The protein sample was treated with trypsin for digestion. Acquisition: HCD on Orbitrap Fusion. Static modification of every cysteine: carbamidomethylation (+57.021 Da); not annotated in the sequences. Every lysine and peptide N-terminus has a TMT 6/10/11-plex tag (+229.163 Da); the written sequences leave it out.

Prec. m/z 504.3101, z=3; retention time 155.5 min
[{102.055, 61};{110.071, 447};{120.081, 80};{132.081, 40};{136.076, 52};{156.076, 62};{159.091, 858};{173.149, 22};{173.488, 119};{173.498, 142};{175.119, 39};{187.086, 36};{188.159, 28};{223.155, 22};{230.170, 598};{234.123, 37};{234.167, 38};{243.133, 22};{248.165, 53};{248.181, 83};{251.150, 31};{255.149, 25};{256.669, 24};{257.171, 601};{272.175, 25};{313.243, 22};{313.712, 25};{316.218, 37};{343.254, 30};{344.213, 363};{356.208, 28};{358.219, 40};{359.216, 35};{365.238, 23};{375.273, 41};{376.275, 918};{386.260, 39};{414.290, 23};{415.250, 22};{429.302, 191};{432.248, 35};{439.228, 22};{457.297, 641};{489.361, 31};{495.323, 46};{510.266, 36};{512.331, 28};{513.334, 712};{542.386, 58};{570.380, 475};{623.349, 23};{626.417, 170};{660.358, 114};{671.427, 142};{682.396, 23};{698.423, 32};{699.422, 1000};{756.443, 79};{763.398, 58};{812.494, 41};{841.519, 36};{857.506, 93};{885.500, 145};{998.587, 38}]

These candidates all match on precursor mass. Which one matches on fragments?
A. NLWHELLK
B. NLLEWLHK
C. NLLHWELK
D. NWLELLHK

B, that is, NLLEWLHK.

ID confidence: 99%
Fragment assignments: 376.28 is y1; 513.33 is y2; 257.17 is y2^2+; 626.42 is y3; 313.71 is y3^2+; 812.49 is y4; 344.21 is b1; 457.30 is b2; 570.38 is b3; 699.42 is b4; 885.50 is b5; 998.59 is b6; 495.32 is y2-H2O; 682.40 is b4-NH3; 316.22 is a1; 429.30 is a2; 542.39 is a3; 671.43 is a4; 857.51 is a5; 223.16 is internal LH-CO; 243.13 is internal LE; 251.15 is internal LH; 102.06 is imm E; 110.07 is imm H; 159.09 is imm W; 230.17 is tag ion